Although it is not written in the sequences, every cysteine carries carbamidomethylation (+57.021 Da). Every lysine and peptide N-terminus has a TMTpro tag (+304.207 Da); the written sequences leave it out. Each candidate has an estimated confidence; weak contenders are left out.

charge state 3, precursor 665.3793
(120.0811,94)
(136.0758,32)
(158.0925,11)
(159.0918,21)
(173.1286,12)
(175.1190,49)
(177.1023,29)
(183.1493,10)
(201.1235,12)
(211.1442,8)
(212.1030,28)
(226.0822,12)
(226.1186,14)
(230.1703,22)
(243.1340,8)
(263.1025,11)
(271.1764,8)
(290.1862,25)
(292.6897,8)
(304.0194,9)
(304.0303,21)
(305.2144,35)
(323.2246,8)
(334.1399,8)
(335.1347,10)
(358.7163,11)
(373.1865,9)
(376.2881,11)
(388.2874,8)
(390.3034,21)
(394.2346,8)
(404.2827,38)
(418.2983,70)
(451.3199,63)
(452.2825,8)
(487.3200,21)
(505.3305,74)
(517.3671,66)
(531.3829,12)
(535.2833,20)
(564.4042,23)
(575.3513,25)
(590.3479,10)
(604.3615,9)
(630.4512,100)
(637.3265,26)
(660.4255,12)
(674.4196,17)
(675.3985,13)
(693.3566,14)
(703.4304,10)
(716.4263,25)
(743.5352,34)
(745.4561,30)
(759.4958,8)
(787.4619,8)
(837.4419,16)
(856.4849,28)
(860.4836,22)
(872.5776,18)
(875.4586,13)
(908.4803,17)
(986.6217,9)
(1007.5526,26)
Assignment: ISPNASLFDAVSSLIR
Match confidence: 99%
Other candidates: nothing close
PTMs: only the fixed ones
Molecular formula: C83[13C]7H149N21[15N]2O27
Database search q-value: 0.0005
From protein: 5'-AMP-activated protein kinase subunit gamma-1 (Prkag1, P80385)
Species: Rattus norvegicus
Observed mass: 1993.116 Da
Cleavage: one end was not made by the enzyme
Residues whose order the peaks leave open: P3-N4, S6-L7, S12-I15
What each peak is:
(120.0811,94) (immonium F)
(136.0758,32) (?)
(158.0925,11) (y1-NH3)
(159.0918,21) (?)
(173.1286,12) (?)
(175.1190,49) (y1)
(177.1023,29) (?)
(183.1493,10) (?)
(201.1235,12) (?)
(211.1442,8) (?)
(212.1030,28) (?)
(226.0822,12) (?)
(226.1186,14) (?)
(230.1703,22) (?)
(243.1340,8) (?)
(263.1025,11) (?)
(271.1764,8) (y2-NH3)
(290.1862,25) (?)
(292.6897,8) (?)
(304.0194,9) (?)
(304.0303,21) (?)
(305.2144,35) (whole tag)
(323.2246,8) (?)
(334.1399,8) (internal-FDA)
(335.1347,10) (?)
(358.7163,11) (?)
(373.1865,9) (?)
(376.2881,11) (?)
(388.2874,8) (?)
(390.3034,21) (a1)
(394.2346,8) (?)
(404.2827,38) (?)
(418.2983,70) (b1)
(451.3199,63) (?)
(452.2825,8) (?)
(487.3200,21) (b2-H2O)
(505.3305,74) (b2)
(517.3671,66) (?)
(531.3829,12) (?)
(535.2833,20) (?)
(564.4042,23) (?)
(575.3513,25) (y5)
(590.3479,10) (?)
(604.3615,9) (?)
(630.4512,100) (?)
(637.3265,26) (?)
(660.4255,12) (?)
(674.4196,17) (y6)
(675.3985,13) (?)
(693.3566,14) (?)
(703.4304,10) (?)
(716.4263,25) (b4)
(743.5352,34) (?)
(745.4561,30) (y7)
(759.4958,8) (?)
(787.4619,8) (b5)
(837.4419,16) (?)
(856.4849,28) (b6-H2O)
(860.4836,22) (y8)
(872.5776,18) (?)
(875.4586,13) (?)
(908.4803,17) (?)
(986.6217,9) (?)
(1007.5526,26) (y9)

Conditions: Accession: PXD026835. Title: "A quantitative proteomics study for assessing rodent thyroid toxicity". The sample derives from Rattus norvegicus. Recorded for this sample: strain: Wistar (RjHan:WI), male; material: liver; fraction: 1. The digesting enzyme was trypsin. Spectra from Q Exactive HF, fragmentation method HCD.